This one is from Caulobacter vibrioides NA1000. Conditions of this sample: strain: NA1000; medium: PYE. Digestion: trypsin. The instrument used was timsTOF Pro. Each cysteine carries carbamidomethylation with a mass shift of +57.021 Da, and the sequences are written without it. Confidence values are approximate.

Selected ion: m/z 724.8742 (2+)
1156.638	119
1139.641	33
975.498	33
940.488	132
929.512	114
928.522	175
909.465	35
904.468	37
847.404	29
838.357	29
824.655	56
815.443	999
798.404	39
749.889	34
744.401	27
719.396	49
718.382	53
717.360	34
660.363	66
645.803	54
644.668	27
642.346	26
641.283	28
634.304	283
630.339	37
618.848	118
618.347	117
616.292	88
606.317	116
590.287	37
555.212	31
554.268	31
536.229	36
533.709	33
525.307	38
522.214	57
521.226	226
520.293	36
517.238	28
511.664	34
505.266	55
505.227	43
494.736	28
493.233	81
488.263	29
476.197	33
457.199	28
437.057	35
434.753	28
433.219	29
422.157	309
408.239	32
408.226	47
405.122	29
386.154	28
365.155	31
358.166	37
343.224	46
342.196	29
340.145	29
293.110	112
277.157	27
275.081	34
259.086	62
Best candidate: YEEVLPPFEIGR (almost certain)
Chemical formula: C68H101N15O20; Intensity explained: 56%; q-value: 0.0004; From protein: Transcription termination/antitermination protein NusA (nusA, A0A0H3C3M7); Residues: 103-114; Species: Caulobacter vibrioides; Neutral mass: 1447.734 Da; Specificity: one end was not made by the enzyme; Order not shown by the fragments: Y1-E2, P7-F8, E9-R12
Annotated peaks: 815.443 y7, 422.157 b3, 634.304 b5, 521.226 b4, 928.522 y8, 1156.638 y10, 606.317 a5, 293.110 b2, 616.292 b5-H2O, 493.233 a4, 718.382 y6, 408.226 y7^2, 798.404 y7-NH3, 975.498 b8